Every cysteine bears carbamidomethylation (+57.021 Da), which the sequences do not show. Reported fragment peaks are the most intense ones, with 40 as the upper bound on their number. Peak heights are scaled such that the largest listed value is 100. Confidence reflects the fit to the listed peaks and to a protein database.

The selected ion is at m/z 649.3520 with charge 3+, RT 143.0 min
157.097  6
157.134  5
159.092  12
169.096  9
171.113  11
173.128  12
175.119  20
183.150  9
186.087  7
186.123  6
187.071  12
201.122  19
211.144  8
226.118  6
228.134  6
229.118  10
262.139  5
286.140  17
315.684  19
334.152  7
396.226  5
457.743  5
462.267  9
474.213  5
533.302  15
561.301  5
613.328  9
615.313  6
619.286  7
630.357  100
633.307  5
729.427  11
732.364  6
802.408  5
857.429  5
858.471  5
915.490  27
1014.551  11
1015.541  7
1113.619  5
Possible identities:
* VADFWITVVGEVPASTVR, probability 0.99
Modifications: none; Elemental formula: C90H140N22O26; Intensity explained: 77%; Observed mass: 1945.034 Da; Residues whose order the peaks leave open: V1-A2, F4-W5, S15-V17
Identified fragments: 175.119 y1 | 462.267 y4 | 533.302 y5 | 630.357 y6 | 315.684 y6^2+ | 729.427 y7 | 858.471 y8 | 915.490 y9 | 1014.551 y10 | 1113.619 y11 | 171.113 b2 | 286.140 b3 | 619.286 b5 | 732.364 b6 | 613.328 y6-NH3 | 157.097 VG internal | 169.096 PA internal | 173.128 TV-CO internal | 187.071 AD internal | 201.122 TV internal | 229.118 EV internal | 159.092 imm W

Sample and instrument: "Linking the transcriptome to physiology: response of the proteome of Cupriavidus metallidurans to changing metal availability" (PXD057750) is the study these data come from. Species: Cupriavidus metallidurans CH34. The sample: medium: Tris-buffered mineral salt medium with sodium gluconate. The digest was prepared with trypsin. Mass spectrometer Orbitrap Exploris 480, fragmentation HCD.